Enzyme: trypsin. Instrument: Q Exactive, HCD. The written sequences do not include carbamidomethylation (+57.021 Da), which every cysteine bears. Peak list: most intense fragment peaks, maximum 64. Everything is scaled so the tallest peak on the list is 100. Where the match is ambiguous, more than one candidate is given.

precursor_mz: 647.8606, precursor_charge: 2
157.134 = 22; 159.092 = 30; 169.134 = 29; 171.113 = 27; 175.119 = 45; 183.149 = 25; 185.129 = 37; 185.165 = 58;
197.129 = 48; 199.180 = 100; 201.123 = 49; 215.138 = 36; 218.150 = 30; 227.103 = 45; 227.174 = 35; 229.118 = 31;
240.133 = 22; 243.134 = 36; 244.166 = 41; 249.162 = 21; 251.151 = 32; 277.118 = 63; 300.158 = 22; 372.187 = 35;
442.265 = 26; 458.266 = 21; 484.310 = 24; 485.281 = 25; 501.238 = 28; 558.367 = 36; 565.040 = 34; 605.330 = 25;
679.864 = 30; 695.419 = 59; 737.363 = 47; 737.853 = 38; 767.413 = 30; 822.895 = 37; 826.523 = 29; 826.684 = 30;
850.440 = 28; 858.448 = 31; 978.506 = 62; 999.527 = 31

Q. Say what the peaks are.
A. 197.13 [a2], 201.12 [y2-17], 218.15 [y2], 372.19 [b3], 501.24 [b4], 558.37 [y5], 695.42 [y6], 737.36 [b6], 850.44 [b7], 978.51 [b8]

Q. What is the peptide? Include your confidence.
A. (pyro)-QLFEVHIQVAK 99%

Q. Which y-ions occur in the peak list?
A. y2, y5 and y6.

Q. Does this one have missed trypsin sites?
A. Zero missed sites.

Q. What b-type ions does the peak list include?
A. b3, b4, b6, b7 and b8.